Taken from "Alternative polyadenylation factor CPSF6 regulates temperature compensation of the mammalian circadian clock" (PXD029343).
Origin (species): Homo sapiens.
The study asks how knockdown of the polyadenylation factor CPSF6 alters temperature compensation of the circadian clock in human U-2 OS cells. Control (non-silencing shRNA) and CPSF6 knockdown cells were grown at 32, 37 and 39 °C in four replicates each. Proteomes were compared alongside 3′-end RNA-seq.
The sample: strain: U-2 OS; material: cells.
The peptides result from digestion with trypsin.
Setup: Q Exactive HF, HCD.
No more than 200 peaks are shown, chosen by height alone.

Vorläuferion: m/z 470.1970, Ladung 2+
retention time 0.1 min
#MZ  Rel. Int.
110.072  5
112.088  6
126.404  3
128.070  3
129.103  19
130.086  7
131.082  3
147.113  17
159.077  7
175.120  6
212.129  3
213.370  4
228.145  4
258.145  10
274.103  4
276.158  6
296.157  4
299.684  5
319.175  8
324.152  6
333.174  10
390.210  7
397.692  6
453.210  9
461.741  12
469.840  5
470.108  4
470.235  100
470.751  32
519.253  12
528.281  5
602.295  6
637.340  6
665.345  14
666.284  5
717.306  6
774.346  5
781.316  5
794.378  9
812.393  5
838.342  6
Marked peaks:
175.120 y1
390.210 y3
519.253 y4
666.284 y5
781.316 y6
838.342 y7
159.077 b2
274.103 b3
131.082 a2
112.088 imm(R-NH3)
Putative peptide: TGDM[Oxidation]ESQR (confident)
Precursor error: +3.3 ppm
Intensity explained: 16%
Cleavages seen: 6 of 7
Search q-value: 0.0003
Protein: Tubulin-specific chaperone C (TBCC, Q15814)
Organism: Homo sapiens
Observed mass: 938.379 Da
Residues the ladder does not order: S6-Q7